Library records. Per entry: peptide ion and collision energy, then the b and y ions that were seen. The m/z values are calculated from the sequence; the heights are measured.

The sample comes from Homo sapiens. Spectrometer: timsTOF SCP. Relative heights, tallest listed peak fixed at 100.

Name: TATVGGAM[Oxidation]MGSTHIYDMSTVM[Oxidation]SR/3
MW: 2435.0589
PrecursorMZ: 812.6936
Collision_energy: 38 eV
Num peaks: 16
262.1510 100 y(2)
274.1397 48 b(3)
373.2082 80 b(4)
471.7046 92 y(8)(2+)
508.2548 61 y(4)
558.2882 37 b(7)
609.3025 11 y(5)
696.3345 20 y(6)
728.8316 56 y(12)(2+)
800.8583 68 y(14)(2+)
805.3529 12 b(16)(2+)
827.3750 52 y(7)
939.8963 60 y(16)(2+)
942.4019 58 y(8)
1032.4363 74 y(19)(2+)
1105.4652 31 y(9)

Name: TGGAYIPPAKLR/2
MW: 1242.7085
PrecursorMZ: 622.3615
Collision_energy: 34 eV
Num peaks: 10
216.0979 28 b(3)
287.1350 100 b(4)
450.1983 82 b(5)
487.3351 18 y(4)
563.2824 26 b(6)
584.3879 46 y(5)
660.3351 12 b(7)
681.4406 99 y(6)
794.5247 23 y(7)
957.5880 10 y(8)

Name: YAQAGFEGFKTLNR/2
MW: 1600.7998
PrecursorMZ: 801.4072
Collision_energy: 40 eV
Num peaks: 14
289.1619 67 y(2)
363.1663 73 b(3)
402.2459 48 y(3)
434.2034 66 b(4)
491.2249 66 b(5)
503.2936 100 y(4)
631.3886 61 y(5)
638.2933 89 b(6)
778.4570 75 y(6)
835.4785 36 y(7)
964.5211 67 y(8)
971.4258 58 b(9)
1168.6110 61 y(10)
1239.6481 14 y(11)

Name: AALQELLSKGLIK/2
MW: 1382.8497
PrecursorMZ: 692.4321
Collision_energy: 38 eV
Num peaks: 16
256.1656 16 b(3)
260.1969 28 y(2)
373.2809 39 y(3)
384.2242 36 b(4)
430.3024 31 y(4)
513.2667 13 b(5)
558.3973 23 y(5)
626.3508 38 b(6)
645.4294 100 y(6)
739.4349 21 b(7)
758.5134 40 y(7)
871.5975 36 y(8)
954.5618 14 b(9)
1000.6401 20 y(9)
1128.6987 29 y(10)
1237.7515 33 b(12)

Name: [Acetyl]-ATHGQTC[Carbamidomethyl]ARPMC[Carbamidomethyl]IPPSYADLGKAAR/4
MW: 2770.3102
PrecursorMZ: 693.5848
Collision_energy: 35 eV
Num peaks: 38
246.1561 18 y(2)
251.6584 14 y(5)(2+)
308.2005 40 y(6)(2+)
317.1932 52 y(3)
352.1616 25 b(3)
365.7140 31 y(7)(2+)
401.2325 24 y(8)(2+)
409.1830 19 b(4)
445.2881 23 y(4)
482.7642 28 y(9)(2+)
502.3096 100 y(5)
513.2327 27 b(9)(2+)
537.2416 26 b(5)
561.7591 28 b(10)(2+)
574.8066 48 y(11)(2+)
615.3937 38 y(6)
623.3329 30 y(12)(2+)
627.2794 21 b(11)(2+)
638.2892 11 b(6)
679.8750 22 y(13)(2+)
707.2947 15 b(12)(2+)
730.4206 72 y(7)
759.8903 9 y(14)(2+)
763.8367 87 b(13)(2+)
798.3199 15 b(7)
801.4577 62 y(8)
812.3631 20 b(14)(2+)
860.8895 19 b(15)(2+)
904.4055 25 b(16)(2+)
964.5211 15 y(9)
1021.4557 23 b(18)(2+)
1025.4581 12 b(9)
1051.5531 20 y(10)
1078.9691 20 b(19)(2+)
1148.6058 13 y(11)
1210.5852 13 y(22)(2+)
1245.6586 15 y(12)
1413.5820 16 b(12)

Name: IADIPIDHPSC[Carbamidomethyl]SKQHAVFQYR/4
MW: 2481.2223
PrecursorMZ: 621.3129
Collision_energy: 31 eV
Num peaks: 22
300.1554 61 b(3)
338.1823 31 y(2)
413.2395 32 b(4)
460.7405 48 y(7)(2+)
466.2408 63 y(3)
510.2922 16 b(5)
524.7698 31 y(8)(2+)
588.8173 33 y(9)(2+)
613.3093 50 y(4)
623.3763 4 b(6)
712.3486 22 y(11)(2+)
712.3777 100 y(5)
755.8646 54 y(12)(2+)
783.4148 33 y(6)
804.3910 78 y(13)(2+)
872.9205 27 y(14)(2+)
875.4622 14 b(8)
920.4737 55 y(7)
930.4339 21 y(15)(2+)
986.9760 18 y(16)(2+)
1035.5023 31 y(17)(2+)
1176.6272 20 y(9)

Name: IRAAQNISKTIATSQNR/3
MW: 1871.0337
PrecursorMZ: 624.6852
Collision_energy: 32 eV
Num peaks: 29
270.1924 42 b(2)
303.1537 52 y(5)(2+)
327.6877 26 b(6)(2+)
384.2298 100 b(7)(2+)
412.2667 53 b(4)
417.2205 46 y(3)
427.7458 99 b(8)(2+)
491.7932 84 b(9)(2+)
504.2525 44 y(4)
509.7856 64 y(9)(2+)
540.3253 66 b(5)
542.3171 65 b(10)(2+)
553.3016 36 y(10)(2+)
598.8591 60 b(11)(2+)
605.3002 73 y(5)
609.8437 40 y(11)(2+)
634.3777 36 b(12)(2+)
654.3682 90 b(6)
666.8651 72 y(12)(2+)
676.3373 52 y(6)
730.8944 47 y(13)(2+)
767.4523 62 b(7)
789.4213 17 y(7)
792.4468 43 b(15)(2+)
854.4843 44 b(8)
890.4690 44 y(8)
982.5792 68 b(9)
1018.5640 21 y(9)
1218.6801 31 y(11)

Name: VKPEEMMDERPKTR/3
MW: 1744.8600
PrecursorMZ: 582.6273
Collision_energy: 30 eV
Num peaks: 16
228.1707 44 b(2)
276.1666 28 y(2)
393.7327 100 y(6)(2+)
451.2462 40 y(7)(2+)
501.3144 35 y(4)
582.2866 44 y(9)(2+)
583.3086 52 b(5)
646.8079 68 y(10)(2+)
657.4155 24 y(5)
711.3292 38 y(11)(2+)
735.8576 6 b(12)(2+)
759.8556 89 y(12)(2+)
786.4581 15 y(6)
845.3896 48 b(7)
901.4850 37 y(7)
960.4165 19 b(8)

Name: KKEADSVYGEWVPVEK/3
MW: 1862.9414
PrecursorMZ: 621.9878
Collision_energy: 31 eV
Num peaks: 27
276.1554 34 y(2)
330.1716 60 b(6)(2+)
375.2238 18 y(3)
379.2158 31 y(6)(2+)
379.7058 53 b(7)(2+)
386.2398 28 b(3)
457.2769 24 b(4)
461.2375 43 b(8)(2+)
472.2766 100 y(4)
489.7482 34 b(9)(2+)
554.2695 31 b(10)(2+)
571.3450 44 y(5)
572.3038 37 b(5)
646.8297 20 y(11)(2+)
647.3091 20 b(11)(2+)
659.3359 30 b(6)
696.8433 31 b(12)(2+)
745.3698 44 b(13)(2+)
757.4243 32 y(6)
758.4043 30 b(7)
868.4305 21 y(15)(2+)
886.4669 17 y(7)
921.4677 34 b(8)
943.4883 14 y(8)
978.4891 5 b(9)
1106.5516 22 y(9)
1107.5317 15 b(10)

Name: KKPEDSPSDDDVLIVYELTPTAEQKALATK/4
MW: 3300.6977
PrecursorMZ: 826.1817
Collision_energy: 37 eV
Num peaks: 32
242.1499 39 b(4)(2+)
248.1605 34 y(2)
319.1976 43 y(3)
435.2218 51 b(8)(2+)
503.3188 29 y(5)
530.8035 45 y(10)(2+)
579.3299 100 y(11)(2+)
598.3195 19 b(5)
607.7622 84 b(11)(2+)
629.8537 44 y(12)(2+)
631.4138 6 y(6)
657.2964 52 b(12)(2+)
685.3515 15 b(6)
686.3958 38 y(13)(2+)
713.8384 69 b(13)(2+)
750.9171 83 y(14)(2+)
759.4723 25 y(7)
770.3805 50 b(14)(2+)
819.9147 31 b(15)(2+)
832.4487 47 y(15)(2+)
869.4363 24 b(8)
881.9829 45 y(16)(2+)
888.5149 11 y(8)
901.4464 37 b(16)(2+)
938.5250 41 y(17)(2+)
965.9677 29 b(17)(2+)
995.0670 39 y(18)(2+)
1060.5997 24 y(10)
1099.4902 5 b(10)
1157.6525 13 y(11)
1258.7002 26 y(12)
1313.5856 21 b(12)

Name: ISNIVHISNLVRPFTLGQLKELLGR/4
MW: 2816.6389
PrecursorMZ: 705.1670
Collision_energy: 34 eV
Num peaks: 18
315.1663 18 b(3)
345.2245 41 y(3)
428.2504 64 b(4)
458.3085 56 y(4)
507.3087 49 y(9)(2+)
527.3188 42 b(5)
587.3511 100 y(5)
664.3777 25 b(6)
673.8988 37 b(12)(2+)
715.4461 30 y(6)
777.4617 34 b(7)
828.5302 7 y(7)
956.5887 36 y(8)
977.5834 70 y(17)(2+)
995.5652 34 b(18)(2+)
1013.6102 44 y(9)
1021.0995 39 y(18)(2+)
1077.6415 50 y(19)(2+)

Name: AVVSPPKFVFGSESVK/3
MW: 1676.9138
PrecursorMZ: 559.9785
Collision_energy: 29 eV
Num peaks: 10
246.1812 76 y(2)
333.2133 22 y(3)
606.3093 84 y(6)
612.8348 34 y(11)(2+)
661.3611 64 y(12)(2+)
704.8772 49 y(13)(2+)
753.3777 74 y(7)
754.4114 100 y(14)(2+)
852.4462 47 y(8)
999.5146 48 y(9)